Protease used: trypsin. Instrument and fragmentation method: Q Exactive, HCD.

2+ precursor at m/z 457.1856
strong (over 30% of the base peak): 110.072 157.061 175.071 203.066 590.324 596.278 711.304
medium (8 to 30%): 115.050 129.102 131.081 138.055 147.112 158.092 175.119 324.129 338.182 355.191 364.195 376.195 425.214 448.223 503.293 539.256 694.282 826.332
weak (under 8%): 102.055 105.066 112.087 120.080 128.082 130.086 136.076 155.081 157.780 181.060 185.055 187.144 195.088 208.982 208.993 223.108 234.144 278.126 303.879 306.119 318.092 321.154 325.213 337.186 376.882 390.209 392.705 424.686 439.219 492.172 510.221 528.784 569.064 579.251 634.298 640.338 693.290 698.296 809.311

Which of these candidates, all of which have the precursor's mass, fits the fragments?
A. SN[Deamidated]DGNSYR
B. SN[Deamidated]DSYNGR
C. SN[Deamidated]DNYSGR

Option: A; peptide: SN[Deamidated]DGNSYR.

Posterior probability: 0.99
What each peak is: y(1) +R 175.119, y(2) +Y 338.182, y(3) +S 425.214, y(4) +N 539.256, y(5) +G 596.278, y(6) +D 711.304, y(7) +N[Deamidated] 826.332, b(2) +SN[Deamidated] 203.066, b(3) +D 318.092, y(1)-NH3 158.092, y(2)-NH3 321.154, y(5)-NH3 579.251, y(6)-H2O 693.290, y(6)-NH3 694.282, y(7)-NH3 809.311, b(2)-H2O 185.055, a(2) 175.071, R-NH3 immonium 112.087, Y immonium 136.076